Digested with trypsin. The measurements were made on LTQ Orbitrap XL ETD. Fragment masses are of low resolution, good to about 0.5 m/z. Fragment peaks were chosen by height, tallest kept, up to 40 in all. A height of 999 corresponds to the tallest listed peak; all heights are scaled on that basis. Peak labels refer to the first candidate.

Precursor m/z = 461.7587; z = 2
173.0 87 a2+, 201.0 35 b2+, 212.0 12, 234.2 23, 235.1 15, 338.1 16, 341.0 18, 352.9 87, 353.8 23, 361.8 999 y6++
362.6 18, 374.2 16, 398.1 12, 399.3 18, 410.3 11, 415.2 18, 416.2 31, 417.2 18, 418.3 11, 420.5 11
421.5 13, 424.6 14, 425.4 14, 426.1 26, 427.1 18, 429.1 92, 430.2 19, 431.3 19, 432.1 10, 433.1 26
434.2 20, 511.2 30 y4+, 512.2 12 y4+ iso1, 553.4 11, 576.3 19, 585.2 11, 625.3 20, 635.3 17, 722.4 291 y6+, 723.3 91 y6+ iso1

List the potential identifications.
SIPNHQVK
Confidence: 0.99

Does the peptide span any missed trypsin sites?
None were missed.

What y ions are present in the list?
y4 and y6.

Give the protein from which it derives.
Ribosomal L18ae/LX protein domain (ECC02_006405, A0A7J6Y2F1), residues 194 to 201 (not unique: other genes encoding it, 3).